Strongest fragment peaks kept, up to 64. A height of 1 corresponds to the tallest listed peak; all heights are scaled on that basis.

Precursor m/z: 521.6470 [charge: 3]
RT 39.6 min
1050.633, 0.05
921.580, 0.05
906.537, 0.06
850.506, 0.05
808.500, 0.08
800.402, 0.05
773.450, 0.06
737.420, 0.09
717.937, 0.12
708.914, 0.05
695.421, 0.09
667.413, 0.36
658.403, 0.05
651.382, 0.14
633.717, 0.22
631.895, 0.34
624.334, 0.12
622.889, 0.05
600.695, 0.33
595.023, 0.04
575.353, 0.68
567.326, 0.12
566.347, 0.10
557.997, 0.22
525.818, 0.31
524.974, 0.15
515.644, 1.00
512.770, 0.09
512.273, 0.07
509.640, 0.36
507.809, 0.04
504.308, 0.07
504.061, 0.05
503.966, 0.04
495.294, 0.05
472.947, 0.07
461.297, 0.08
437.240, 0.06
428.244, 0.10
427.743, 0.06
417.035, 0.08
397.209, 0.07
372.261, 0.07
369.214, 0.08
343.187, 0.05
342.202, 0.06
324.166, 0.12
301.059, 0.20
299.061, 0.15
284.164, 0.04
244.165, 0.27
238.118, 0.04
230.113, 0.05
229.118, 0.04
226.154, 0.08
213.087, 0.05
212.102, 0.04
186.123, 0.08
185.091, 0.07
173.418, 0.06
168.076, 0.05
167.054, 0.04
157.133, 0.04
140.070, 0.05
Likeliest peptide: QTALVELLKHK(+58.01)PK (confidence 50%); else QTALVELLK(+58.01)HKPK (confidence 15%); else anything else (confidence 35%)
Measured neutral mass: 1561.919 Da
Annotated peaks, assuming the first: precursor-H2O^3 at 515.64; y9^2 at 575.35; y11^2 at 667.41; y10^2 at 631.90; y8^2 at 525.82; y2 at 244.17; b11-H2O^2 at 651.38; int HK(+58.01) at 324.17; b6-H2O at 624.33; y4 at 567.33; y12^2 at 717.94; y9-H2O^2 at 566.35; b7-H2O at 737.42; y5 at 695.42; y2-H2O at 226.15; y7^2 at 461.30; y6 at 808.50; b4-NH3 at 397.21; int LVE at 342.20; b5-H2O at 495.29; b2-NH3 at 213.09; y10-H2O^2 at 622.89; b12^2 at 708.91; y7 at 921.58; y11-H2O^2 at 658.40; b2 at 230.11; b8-H2O at 850.51; y8 at 1050.63; int VE at 229.12; b2-H2O at 212.10; y4^2 at 284.16

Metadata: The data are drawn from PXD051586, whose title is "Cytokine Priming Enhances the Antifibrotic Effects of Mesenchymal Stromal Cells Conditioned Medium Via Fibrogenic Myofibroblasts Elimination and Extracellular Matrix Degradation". Sampled organism(s): Homo sapiens. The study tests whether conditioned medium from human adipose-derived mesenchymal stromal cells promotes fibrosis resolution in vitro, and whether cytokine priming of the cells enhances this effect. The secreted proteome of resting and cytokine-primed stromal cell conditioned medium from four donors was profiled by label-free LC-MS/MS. Sample conditions: strain: adipose-derived mesenchymal stromal cells; material: conditioned medium; treatment: none (resting); extract: proteins retained on 3 kDa filter. Digestion protease: trypsin. The instrument used was Orbitrap Fusion.